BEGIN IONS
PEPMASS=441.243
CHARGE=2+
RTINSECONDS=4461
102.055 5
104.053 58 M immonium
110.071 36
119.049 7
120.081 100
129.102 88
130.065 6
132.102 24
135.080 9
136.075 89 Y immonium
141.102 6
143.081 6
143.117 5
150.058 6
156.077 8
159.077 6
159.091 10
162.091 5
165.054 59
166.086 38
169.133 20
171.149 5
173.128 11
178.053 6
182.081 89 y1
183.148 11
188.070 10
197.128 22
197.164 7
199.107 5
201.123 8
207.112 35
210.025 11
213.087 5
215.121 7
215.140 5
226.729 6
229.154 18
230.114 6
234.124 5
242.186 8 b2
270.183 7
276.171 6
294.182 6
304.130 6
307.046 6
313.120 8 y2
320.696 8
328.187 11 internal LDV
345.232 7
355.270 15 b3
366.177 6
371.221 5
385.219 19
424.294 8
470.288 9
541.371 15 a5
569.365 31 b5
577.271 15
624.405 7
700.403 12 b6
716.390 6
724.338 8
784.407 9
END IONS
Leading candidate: KILDVMY
Reliability: high, 99%
Monoisotopic mass: 880.4728 Da | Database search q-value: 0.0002 | Protein: DNA-dependent protein kinase catalytic subunit (PRKDC, P78527) | Species: Homo sapiens | Measured neutral mass: 880.471 Da

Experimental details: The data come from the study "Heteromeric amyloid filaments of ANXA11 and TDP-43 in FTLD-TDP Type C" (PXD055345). Species sampled: Homo sapiens. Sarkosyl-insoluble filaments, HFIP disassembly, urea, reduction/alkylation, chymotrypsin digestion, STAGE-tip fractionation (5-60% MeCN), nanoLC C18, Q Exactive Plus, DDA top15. Sample details: material: prefrontal cortex, sarkosyl-insoluble filament extract; clinical group: FTLD-TDP type C; extract: sarkosyl-insoluble, chymotrypsin digest; fraction: 4. Protease for the digest: chymotrypsin. The fragmentation method was HCD, and the measurements were made on Q Exactive Plus.